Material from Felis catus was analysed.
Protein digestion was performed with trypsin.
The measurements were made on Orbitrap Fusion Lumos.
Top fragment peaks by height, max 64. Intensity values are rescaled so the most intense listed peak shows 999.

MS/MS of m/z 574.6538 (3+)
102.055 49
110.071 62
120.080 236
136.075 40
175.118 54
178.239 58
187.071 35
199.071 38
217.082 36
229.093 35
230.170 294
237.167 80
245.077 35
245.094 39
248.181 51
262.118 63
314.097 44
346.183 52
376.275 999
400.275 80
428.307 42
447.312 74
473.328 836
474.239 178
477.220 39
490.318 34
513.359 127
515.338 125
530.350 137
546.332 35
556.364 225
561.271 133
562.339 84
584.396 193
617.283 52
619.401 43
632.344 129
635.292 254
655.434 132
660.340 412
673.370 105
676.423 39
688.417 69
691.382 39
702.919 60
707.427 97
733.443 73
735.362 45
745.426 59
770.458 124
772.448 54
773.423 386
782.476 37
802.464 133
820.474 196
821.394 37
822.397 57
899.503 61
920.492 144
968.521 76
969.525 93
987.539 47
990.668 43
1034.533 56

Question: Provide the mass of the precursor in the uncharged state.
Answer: 1720.940 Da, obtained as 3 × (m/z − 1.00728).

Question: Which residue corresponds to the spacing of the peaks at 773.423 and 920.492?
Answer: Between the peaks lies a gap of 147.069, matching phenylalanine (F), for which the residue mass is 147.068.

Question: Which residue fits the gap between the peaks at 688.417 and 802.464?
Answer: Difference 114.047, in line with asparagine (N) (residue mass 114.043).

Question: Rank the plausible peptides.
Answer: (tmt)-EN(deam)SVIFNNTPK(tmt) - near certain, 98%

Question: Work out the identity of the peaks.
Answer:
102.055	E immonium
120.080	F immonium
229.093	internal NN
230.170	whole tag
237.167	y2²⁺
262.118	internal FN
376.275	y1
473.328	y2
474.239	b2
556.364	y3-H2O
561.271	b3
632.344	a4
660.340	b4
673.370	y10-H2O²⁺
688.417	y4
745.426	a5
773.423	b5
802.464	y5
920.492	b6
1034.533	b7

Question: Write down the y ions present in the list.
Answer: y1, y2, y4 and y5.

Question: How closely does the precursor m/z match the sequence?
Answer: theoretical_mz=574.6540; error=-0.3 ppm.